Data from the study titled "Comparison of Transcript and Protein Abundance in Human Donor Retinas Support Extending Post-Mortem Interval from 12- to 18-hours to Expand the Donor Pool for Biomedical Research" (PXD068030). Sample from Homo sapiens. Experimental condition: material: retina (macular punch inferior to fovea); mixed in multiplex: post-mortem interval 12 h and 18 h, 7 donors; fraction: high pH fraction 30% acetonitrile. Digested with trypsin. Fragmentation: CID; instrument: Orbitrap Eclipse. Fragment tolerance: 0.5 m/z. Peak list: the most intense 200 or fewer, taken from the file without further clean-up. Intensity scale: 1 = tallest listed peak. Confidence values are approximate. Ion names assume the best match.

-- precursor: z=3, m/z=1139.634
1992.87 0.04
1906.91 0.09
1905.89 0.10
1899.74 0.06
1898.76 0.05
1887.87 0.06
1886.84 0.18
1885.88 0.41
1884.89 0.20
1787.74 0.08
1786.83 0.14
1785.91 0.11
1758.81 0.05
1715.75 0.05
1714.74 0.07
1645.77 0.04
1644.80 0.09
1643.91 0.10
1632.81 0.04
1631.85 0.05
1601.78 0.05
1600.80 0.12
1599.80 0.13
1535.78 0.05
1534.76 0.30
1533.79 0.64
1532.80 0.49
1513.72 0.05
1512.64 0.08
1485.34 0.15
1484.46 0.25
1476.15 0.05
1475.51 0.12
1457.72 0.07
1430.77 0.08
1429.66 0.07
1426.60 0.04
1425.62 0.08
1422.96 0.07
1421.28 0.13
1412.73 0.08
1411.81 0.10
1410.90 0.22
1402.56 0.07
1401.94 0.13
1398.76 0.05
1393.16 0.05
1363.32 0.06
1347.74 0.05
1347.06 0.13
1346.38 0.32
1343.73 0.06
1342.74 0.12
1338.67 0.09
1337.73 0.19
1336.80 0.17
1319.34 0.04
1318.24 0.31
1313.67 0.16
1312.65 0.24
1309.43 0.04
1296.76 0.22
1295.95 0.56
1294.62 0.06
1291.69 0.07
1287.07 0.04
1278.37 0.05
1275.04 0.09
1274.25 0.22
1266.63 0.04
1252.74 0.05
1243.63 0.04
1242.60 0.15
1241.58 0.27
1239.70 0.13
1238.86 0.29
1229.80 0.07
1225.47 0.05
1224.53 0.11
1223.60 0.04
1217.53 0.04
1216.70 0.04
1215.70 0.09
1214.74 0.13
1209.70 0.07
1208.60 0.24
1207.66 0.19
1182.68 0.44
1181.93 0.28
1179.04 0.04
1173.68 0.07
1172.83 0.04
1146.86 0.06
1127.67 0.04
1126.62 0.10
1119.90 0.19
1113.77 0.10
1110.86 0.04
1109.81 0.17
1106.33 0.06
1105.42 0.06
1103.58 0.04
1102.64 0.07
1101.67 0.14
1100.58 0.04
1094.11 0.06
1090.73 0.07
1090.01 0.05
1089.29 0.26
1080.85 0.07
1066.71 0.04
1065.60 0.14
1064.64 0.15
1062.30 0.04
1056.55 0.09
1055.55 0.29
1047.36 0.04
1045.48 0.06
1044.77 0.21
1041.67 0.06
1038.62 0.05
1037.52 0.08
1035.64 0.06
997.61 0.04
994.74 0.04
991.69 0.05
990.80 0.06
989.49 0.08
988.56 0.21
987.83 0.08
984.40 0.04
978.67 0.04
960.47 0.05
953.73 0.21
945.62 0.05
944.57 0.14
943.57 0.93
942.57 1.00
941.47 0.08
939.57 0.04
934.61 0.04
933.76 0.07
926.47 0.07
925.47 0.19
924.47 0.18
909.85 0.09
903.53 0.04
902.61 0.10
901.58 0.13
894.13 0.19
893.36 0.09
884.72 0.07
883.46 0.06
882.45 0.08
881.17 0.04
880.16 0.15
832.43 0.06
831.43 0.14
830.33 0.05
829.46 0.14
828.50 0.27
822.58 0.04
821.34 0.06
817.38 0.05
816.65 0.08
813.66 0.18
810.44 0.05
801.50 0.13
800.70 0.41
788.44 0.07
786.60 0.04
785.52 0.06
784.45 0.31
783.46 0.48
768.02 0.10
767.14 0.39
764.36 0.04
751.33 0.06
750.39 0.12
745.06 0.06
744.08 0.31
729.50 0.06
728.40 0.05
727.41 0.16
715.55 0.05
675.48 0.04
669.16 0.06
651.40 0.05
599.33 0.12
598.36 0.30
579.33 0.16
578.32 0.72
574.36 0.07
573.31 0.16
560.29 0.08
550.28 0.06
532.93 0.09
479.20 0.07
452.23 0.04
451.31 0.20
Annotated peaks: 1532.80 y14, 783.46 y7, 800.70 b12 2+, 767.14 y14 2+, 744.08 b11 2+, 784.45 y7 13C, 1884.89 b15, 1207.66 y11, 1336.80 y12, 573.31 y5, 1064.64 b7, 1786.83 b14 13C, 901.58 b6, 1599.80 b12, 1421.28 y26 2+, 1600.80 b12 13C, 1785.91 b14, 909.85 y17 2+, 893.36 b14 2+, 816.65 y15 2+, 882.45 y8, 574.36 y5 13C, 788.44 b5, 1429.66 b10, 1631.85 y15, 1632.81 y15 13C, 997.61 y9, 1266.63 b9, 994.74 y19 2+, 675.48 b4
Rank 1: (+304.21)-LASVLLYSDYGIGEVPVEPLDVPLPSTIR 90%
Theoretical neutral mass: 3415.8815 Da | Matched intensity: 19% | Bond coverage: 17 of 28 | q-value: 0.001 | Protein's organism: Homo sapiens | Precursor neutral mass: 3415.880 Da | Residues the ladder does not order: L1-S3, S8-D9, G13-E14, P16-V17, P19-L20, P23-L24, P25-R29